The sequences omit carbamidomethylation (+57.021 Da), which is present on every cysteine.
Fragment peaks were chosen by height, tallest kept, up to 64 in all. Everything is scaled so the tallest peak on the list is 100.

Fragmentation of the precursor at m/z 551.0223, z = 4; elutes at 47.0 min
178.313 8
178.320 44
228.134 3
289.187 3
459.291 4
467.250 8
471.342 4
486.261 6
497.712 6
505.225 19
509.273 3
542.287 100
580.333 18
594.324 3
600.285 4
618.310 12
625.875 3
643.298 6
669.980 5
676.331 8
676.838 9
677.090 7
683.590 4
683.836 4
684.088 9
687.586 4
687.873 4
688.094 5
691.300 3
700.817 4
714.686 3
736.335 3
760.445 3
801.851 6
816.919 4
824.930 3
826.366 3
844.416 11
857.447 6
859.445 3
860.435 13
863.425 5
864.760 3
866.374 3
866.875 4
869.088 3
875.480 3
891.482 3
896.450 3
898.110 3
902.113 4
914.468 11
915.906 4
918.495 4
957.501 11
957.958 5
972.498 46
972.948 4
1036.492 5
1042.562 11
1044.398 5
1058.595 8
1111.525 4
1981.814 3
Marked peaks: c3 289.187 | y8^2 467.250 | z4 471.342 | c6 594.324 | c12^2 643.298 | z18^3 676.331 | c13^2 700.817 | c14^2 736.335 | c15^2 801.851 | c8 859.445 | y15^2 863.425 | c16^2 866.374 | c16^2 M+1 866.875 | c17^2 915.906 | z8+H 918.495 | c19^2 1036.492 | c10 1111.525
Assignment: ASIGFTHQDHSSDAMEVIKK - good
Mass error: +0.8 ppm | Bond coverage: 13 of 19 | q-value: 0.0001 | Neutral mass: 2200.060 Da | Residues the ladder does not order: A1-S2, G4-F5, H7-Q8, D9-H10, I18-K19

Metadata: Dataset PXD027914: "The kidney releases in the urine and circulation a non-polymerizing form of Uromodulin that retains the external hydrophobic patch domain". Conditions of this sample: organism: Homo sapiens; method: Orbitrap Fusion Lumos, trypsin digest, EThcD. Protease: trypsin. The spectra were recorded with EThcD fragmentation.